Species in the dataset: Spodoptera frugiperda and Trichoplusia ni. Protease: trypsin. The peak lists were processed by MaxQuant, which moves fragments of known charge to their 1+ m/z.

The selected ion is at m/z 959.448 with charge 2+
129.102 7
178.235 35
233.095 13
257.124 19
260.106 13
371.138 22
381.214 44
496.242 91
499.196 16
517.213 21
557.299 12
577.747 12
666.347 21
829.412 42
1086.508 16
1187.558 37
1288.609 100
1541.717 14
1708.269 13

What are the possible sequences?
EMQQLTTEQYGIN(+0.98)SFK
Estimated probability: 0.99

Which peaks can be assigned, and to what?
y3 at 381.214, y4 at 496.242, y6 at 666.347, y7 at 829.412, y9 at 1086.508, y10 at 1187.558, y11 at 1288.609, b4 at 517.213, y1-H2O at 129.102, b3-H2O at 371.138, b4-H2O at 499.196, a2 at 233.095, int(QQ) at 257.124, int(MQ) at 260.106

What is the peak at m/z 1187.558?
At m/z 1187.558: y10, corresponding to the last 10 residues (TEQYGINSFK), charge 1+.

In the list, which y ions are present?
y3, y4, y6, y7, y9, y10 and y11.